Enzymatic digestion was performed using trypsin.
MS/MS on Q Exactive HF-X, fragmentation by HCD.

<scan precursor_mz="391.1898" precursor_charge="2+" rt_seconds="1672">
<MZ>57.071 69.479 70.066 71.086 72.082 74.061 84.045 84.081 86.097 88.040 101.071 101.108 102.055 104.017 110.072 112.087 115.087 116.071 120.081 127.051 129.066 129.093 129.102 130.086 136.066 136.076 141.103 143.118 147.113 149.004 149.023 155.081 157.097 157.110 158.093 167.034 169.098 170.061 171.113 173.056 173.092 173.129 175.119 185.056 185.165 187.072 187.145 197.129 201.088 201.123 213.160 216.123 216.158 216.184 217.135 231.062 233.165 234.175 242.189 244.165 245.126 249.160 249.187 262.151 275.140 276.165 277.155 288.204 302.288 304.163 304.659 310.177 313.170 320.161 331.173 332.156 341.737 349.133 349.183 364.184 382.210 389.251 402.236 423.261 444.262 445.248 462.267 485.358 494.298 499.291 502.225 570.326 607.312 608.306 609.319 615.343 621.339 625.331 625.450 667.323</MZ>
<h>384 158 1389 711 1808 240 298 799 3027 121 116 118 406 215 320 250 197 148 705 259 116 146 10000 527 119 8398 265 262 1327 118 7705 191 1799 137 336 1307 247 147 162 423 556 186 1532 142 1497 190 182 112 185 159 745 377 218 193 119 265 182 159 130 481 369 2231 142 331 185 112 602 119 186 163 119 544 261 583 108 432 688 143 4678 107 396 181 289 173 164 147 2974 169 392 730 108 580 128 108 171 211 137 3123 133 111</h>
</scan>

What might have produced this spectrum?
GDDALYK (firm)

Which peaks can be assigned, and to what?
- 147.11: y1
- 310.18: y2
- 423.26: y3
- 494.30: y4
- 173.06: b2
- 129.10: y1-H2O
- 130.09: y1-NH3
- 84.08: Imm-K-NH3
- 86.10: Imm-L/I
- 88.04: Imm-D
- 101.11: Imm-K
- 136.08: Imm-Y